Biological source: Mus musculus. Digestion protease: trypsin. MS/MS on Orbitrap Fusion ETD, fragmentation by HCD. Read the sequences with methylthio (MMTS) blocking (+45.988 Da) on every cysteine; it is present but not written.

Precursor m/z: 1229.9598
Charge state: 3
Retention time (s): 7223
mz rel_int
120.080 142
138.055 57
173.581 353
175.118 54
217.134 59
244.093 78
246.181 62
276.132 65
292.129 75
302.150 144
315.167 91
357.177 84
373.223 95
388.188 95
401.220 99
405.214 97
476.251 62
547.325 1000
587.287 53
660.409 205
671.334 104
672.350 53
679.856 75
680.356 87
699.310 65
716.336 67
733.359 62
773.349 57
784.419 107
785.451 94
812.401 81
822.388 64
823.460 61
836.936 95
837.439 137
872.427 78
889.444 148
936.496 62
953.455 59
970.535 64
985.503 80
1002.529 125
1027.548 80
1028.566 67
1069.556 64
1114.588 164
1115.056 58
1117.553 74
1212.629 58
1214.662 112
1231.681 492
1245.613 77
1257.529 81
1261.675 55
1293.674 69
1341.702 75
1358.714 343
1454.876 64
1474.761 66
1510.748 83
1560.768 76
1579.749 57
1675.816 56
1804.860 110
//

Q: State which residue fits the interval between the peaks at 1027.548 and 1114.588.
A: The spacing comes out at 87.040. That corresponds to serine (S), residue mass 87.032.

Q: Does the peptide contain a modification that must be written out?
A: No.

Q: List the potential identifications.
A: QYLAQEGVIDQISNIIVGADSDPFSGFYLPGFVK, secure

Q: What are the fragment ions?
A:
m/z 120.080: F immonium
m/z 244.093: int. DQ
m/z 246.181: y2
m/z 292.129: b2
m/z 302.150: int. PGF
m/z 315.167: int. ISN
m/z 357.177: int. IDQ
m/z 388.188: b3-NH3
m/z 401.220: int. PGFV
m/z 405.214: b3
m/z 476.251: b4
m/z 547.325: y5
m/z 587.287: b5-NH3
m/z 660.409: y6
m/z 671.334: y12-NH3++
m/z 679.856: y12++
m/z 680.356: y12++ iso1
m/z 699.310: int. PFSGFY
m/z 716.336: b6-NH3
m/z 733.359: b6
m/z 773.349: b7-NH3
m/z 823.460: y7
m/z 872.427: b8-NH3
m/z 889.444: b8
m/z 970.535: y8
m/z 985.503: b9-NH3
m/z 1002.529: b9
m/z 1027.548: y9
m/z 1114.588: y10
m/z 1117.553: b10
m/z 1245.613: b11
m/z 1261.675: y11
m/z 1341.702: y12-NH3
m/z 1358.714: b12
m/z 1560.768: y14
m/z 1675.816: y15

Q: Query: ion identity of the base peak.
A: The peak at m/z 547.325 belongs to y5, i.e. the last 5 residues (PGFVK), charge 1+.

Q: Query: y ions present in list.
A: y2, y5, y6, y7, y8, y9, y10, y11, y12, y14 and y15.